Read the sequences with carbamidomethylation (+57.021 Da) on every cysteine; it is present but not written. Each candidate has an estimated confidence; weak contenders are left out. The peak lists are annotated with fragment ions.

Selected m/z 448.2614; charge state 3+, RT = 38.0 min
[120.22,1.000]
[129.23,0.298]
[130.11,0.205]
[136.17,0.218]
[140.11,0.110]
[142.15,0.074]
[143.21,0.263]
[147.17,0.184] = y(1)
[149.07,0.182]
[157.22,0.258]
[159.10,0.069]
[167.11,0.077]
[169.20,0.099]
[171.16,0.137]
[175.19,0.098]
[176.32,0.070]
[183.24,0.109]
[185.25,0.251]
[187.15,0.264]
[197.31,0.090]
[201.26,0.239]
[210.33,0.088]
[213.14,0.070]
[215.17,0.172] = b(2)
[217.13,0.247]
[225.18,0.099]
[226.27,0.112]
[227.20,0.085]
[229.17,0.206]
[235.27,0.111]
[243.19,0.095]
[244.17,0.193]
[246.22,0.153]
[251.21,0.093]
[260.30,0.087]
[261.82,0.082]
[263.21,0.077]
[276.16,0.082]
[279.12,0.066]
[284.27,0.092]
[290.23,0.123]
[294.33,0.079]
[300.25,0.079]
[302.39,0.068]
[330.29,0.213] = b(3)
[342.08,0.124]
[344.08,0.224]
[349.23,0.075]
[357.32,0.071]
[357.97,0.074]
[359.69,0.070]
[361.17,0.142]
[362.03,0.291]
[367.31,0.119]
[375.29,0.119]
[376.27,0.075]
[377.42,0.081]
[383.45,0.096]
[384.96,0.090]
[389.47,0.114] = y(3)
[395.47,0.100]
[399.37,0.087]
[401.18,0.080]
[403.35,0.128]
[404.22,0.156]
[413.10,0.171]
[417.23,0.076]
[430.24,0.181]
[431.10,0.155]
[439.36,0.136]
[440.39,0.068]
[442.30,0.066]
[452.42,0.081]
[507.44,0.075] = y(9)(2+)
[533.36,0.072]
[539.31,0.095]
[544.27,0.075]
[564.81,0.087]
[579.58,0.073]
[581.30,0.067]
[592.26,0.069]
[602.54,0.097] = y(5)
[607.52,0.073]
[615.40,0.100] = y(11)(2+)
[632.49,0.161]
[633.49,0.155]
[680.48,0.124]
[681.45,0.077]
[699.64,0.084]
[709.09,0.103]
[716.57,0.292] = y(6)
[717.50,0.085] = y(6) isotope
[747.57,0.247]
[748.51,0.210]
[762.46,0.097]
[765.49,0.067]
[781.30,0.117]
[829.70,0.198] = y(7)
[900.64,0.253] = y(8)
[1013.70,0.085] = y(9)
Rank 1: LTDLALNNVNKK
Match confidence: 99%
Molecular formula: C58H103N17O19 | Calculated monoisotopic mass: 1341.7616 Da | Precursor mass error: +0.6 ppm | Intensity explained: 14% | Cleavages seen: 9 of 11 | Residues the ladder does not order: N8-V9, N10-K11

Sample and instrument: Proteins were digested with trypsin. Method used for fragmentation: HCD. Expect fragment mass errors of up to 0.5 m/z.